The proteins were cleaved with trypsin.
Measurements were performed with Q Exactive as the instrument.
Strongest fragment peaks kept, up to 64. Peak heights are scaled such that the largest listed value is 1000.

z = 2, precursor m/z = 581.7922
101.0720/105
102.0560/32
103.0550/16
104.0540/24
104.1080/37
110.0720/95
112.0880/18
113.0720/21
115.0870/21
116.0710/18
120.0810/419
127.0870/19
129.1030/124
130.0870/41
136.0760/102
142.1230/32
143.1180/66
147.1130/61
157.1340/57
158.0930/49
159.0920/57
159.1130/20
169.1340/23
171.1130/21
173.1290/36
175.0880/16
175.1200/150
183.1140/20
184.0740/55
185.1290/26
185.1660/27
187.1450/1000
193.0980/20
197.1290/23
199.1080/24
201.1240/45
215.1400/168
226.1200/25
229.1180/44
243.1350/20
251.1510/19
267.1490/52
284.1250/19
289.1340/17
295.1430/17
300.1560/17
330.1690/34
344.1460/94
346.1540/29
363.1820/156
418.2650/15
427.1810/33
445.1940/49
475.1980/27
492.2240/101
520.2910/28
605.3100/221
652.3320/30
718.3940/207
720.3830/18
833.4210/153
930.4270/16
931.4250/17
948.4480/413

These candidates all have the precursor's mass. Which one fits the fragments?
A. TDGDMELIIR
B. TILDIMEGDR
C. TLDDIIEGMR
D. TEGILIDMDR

It is C, TLDDIIEGMR. Totals of matched b and y ions: 1 for A, 3 for B, 10 for C and 1 for D.

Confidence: near certain, 99%
Identified fragments:
mz,ion
175.1200,y1
363.1820,y3
492.2240,y4
605.3100,y5
718.3940,y6
833.4210,y7
948.4480,y8
215.1400,b2
330.1690,b3
445.1940,b4
158.0930,y1-17
289.1340,y2-17
346.1540,y3-17
475.1980,y4-17
931.4250,y8-17
197.1290,b2-18
427.1810,b4-18
187.1450,a2
201.1240,int(LD-28)
229.1180,int(LD)
243.1350,int(IE)
300.1560,int(IEG)
344.1460,int(LDD)
102.0560,imm(E)
104.0540,imm(M)
112.0880,imm(R-17)